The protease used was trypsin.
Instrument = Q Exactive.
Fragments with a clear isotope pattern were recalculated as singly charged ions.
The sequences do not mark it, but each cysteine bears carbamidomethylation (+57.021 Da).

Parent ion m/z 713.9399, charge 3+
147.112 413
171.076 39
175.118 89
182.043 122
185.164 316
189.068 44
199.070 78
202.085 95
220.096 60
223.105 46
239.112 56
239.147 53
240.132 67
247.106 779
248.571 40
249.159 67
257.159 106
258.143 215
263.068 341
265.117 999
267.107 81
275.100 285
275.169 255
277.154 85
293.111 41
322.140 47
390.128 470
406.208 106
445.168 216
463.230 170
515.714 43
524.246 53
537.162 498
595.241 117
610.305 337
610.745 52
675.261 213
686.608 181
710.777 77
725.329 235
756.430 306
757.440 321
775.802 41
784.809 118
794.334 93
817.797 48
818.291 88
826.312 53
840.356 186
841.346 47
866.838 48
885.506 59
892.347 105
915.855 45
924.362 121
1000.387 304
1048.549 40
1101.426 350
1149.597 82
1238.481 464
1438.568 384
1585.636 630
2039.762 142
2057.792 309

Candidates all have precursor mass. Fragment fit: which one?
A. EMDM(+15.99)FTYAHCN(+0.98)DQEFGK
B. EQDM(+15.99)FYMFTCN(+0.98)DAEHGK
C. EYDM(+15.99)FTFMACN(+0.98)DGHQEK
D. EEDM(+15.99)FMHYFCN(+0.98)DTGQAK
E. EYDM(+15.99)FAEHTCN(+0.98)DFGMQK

E fits best.

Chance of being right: 99%
Labelled peaks:
ion	m/z
y1	147.11
y2	275.17
y3	406.21
y4	463.23
y5	610.31
y6	725.33
y7	840.36
y8	1000.39
y9	1101.43
y10	1238.48
y12	1438.57
y13	1585.64
y14^2	866.84
y15^2	924.36
b2	293.11
y2-18	257.16
y2-17	258.14
y10-18^2	610.75
y11-18^2	675.26
y12-18^2	710.78
y13-17^2	784.81
y15-64^2	892.35
y15-17^2	915.86
b2-18	275.10
b3-18	390.13
b4-18	537.16
a2	265.12
GM internal	189.07
HT internal	239.11
DM(+15.99) internal	263.07
EH internal	267.11